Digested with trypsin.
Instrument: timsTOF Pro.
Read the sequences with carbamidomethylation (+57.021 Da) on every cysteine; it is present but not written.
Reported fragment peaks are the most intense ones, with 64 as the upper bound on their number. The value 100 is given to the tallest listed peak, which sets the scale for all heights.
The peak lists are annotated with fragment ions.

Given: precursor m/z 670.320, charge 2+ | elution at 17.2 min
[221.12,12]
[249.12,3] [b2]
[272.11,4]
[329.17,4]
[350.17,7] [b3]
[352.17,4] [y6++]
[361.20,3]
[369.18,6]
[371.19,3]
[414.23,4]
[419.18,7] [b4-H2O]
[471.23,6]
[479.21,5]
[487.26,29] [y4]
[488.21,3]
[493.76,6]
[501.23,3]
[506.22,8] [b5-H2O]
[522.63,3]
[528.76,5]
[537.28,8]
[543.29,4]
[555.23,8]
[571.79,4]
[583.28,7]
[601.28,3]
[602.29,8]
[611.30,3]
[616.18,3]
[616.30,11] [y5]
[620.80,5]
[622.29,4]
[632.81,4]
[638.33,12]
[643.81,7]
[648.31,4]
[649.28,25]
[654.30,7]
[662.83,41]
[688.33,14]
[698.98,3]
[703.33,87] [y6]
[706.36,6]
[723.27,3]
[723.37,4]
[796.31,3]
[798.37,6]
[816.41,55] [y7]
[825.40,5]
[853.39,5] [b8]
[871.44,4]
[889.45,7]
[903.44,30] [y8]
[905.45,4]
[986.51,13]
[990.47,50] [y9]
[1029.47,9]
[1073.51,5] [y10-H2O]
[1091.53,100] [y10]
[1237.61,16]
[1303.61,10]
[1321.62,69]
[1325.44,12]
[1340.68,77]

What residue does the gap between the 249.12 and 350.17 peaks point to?
Between the peaks lies a gap of 101.05, matching threonine (T), for which the residue mass is 101.05.

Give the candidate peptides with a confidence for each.
1. TFTSSLSEPNTR | 0.99

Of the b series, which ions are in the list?
b2, b3 and b8.

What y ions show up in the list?
y4, y5, y6, y7, y8, y9 and y10.